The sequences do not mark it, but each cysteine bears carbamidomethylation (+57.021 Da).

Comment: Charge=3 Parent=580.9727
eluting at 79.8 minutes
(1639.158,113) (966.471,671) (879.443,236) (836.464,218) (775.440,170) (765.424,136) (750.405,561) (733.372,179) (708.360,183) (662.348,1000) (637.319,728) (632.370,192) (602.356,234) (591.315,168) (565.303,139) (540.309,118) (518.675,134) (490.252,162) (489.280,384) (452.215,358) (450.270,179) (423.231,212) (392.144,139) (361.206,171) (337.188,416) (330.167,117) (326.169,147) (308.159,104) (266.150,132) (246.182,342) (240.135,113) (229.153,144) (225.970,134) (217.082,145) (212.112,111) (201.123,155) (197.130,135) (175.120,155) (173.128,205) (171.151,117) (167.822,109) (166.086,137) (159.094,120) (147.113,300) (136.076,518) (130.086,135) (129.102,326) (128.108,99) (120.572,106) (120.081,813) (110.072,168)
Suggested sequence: DPLPPAAISEIFEDVK
Match confidence: 0.99
Other contenders: none in contention
Error: -1.1 ppm
Observed mass: 1739.896 Da
Residues the ladder does not order: D1-L3, P5-A6
Peaks accounted for:
m/z 120.08: F immonium
m/z 129.10: y(1)-H2O
m/z 130.09: y(1)-NH3
m/z 147.11: y(1)
m/z 173.13: int(IS-CO)
m/z 201.12: int(IS)
m/z 217.08: int(SE)
m/z 229.15: y(2)-NH3
m/z 240.14: int(PAA)
m/z 246.18: y(2)
m/z 266.15: int(PPA)
m/z 308.16: b(3)-H2O
m/z 326.17: b(3)
m/z 330.17: int(ISE)
m/z 337.19: int(PPAA)
m/z 361.21: y(3)
m/z 392.14: int(FED)
m/z 423.23: b(4)
m/z 450.27: int(PPAAI)
m/z 490.25: y(4)
m/z 591.32: b(6)
m/z 637.32: y(5)
m/z 662.35: b(7)
m/z 708.36: y(13)++
m/z 733.37: y(6)-NH3
m/z 750.41: y(6)
m/z 775.44: b(8)
m/z 879.44: y(7)
m/z 966.47: y(8)

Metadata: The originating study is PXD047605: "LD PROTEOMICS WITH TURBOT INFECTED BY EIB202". The sample analysed here came from Scophthalmus maximus. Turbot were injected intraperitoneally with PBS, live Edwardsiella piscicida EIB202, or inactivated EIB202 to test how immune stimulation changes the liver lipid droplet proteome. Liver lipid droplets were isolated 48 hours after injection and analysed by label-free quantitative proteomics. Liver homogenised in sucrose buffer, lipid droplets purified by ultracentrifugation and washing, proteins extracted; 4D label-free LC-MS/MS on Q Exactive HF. Sample conditions: material: liver lipid droplets; time: 48 hours post-injection; treatment: PBS injection (control). The peptides result from digestion with trypsin. The instrument in this experiment was Q Exactive HF; ions were fragmented by HCD.